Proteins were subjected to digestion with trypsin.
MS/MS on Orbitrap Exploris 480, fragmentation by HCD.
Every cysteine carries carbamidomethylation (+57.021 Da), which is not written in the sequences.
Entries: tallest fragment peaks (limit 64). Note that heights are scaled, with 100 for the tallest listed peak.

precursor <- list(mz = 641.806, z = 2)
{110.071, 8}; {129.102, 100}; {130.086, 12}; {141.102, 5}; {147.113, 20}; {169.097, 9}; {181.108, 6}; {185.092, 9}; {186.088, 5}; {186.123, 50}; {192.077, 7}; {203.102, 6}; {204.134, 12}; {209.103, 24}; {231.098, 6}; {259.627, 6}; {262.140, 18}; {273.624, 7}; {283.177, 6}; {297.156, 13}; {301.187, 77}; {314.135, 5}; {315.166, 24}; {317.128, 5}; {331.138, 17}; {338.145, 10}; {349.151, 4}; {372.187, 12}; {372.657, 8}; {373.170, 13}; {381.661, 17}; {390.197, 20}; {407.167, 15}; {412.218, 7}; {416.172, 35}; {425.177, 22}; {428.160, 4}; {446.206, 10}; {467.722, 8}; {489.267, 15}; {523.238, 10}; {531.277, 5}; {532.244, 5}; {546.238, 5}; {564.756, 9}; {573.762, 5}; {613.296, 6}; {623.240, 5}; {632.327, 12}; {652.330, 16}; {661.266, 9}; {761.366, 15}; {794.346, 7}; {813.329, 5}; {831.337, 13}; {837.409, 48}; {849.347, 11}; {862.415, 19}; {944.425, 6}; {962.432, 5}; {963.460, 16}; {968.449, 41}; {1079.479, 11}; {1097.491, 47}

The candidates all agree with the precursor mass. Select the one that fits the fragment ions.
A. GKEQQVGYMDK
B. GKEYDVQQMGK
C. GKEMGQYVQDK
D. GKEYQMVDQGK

C, sequence GKEMGQYVQDK.

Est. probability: 99%
Ion assignments: 147.113 is y1, 262.140 is y2, 390.197 is y3, 489.267 is y4, 652.330 is y5, 837.409 is y7, 968.449 is y8, 1097.491 is y9, 613.296 is y10²⁺, 186.123 is b2, 315.166 is b3, 446.206 is b4, 794.346 is b7, 129.102 is y1-H2O, 130.086 is y1-NH3, 372.187 is y3-H2O, 373.170 is y3-NH3, 1079.479 is y9-H2O, 169.097 is b2-NH3, 297.156 is b3-H2O, 317.128 is internal-MGQ, 349.151 is internal-GQY
Probably mixed in: AHEAHDTSLTTETTEPGK, 3+, precursor 642.30. Ions: 204.134 is y2, 209.103 is b2, 301.187 is y3, 338.145 is b3, 531.277 is y5, 546.238 is b5, 632.327 is y6, 661.266 is b6, 761.366 is y7, 849.347 is b8, 862.415 is y8, 962.432 is b9, 963.460 is y9